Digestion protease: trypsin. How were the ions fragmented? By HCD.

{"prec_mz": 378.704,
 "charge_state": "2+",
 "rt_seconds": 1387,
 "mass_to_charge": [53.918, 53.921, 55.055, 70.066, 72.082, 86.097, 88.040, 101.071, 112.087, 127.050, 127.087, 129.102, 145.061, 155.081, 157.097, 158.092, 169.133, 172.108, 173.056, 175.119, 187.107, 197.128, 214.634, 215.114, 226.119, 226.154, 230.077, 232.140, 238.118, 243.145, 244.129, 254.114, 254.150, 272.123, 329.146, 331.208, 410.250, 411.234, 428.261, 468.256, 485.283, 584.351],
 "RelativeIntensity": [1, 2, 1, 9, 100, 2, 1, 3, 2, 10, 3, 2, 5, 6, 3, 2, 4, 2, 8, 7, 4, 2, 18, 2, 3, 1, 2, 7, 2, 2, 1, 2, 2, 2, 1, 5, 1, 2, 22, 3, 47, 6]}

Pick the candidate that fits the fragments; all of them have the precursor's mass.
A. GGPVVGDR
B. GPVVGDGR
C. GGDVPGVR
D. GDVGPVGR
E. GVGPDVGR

GDVGPVGR, choice D.

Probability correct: 0.99
Fragment matches: 70.066 (imm(P)), 72.082 (imm(V)), 88.040 (imm(D)), 112.087 (imm(R-NH3)), 127.087 (int(GP-CO)), 129.102 (int(VG-CO)), 145.061 (a2), 155.081 (int(GP)), 157.097 (int(VG)), 158.092 (y1-NH3), 169.133 (int(PV-CO)), 173.056 (b2), 175.119 (y1), 197.128 (int(PV)), 214.634 (y4++), 215.114 (y2-NH3), 232.140 (y2), 243.145 (y5++), 244.129 (a3), 254.114 (b3-H2O), 254.150 (int(VGP)), 272.123 (b3), 329.146 (b4), 331.208 (y3), 410.250 (y4-H2O), 411.234 (y4-NH3), 428.261 (y4), 468.256 (y5-NH3), 485.283 (y5), 584.351 (y6)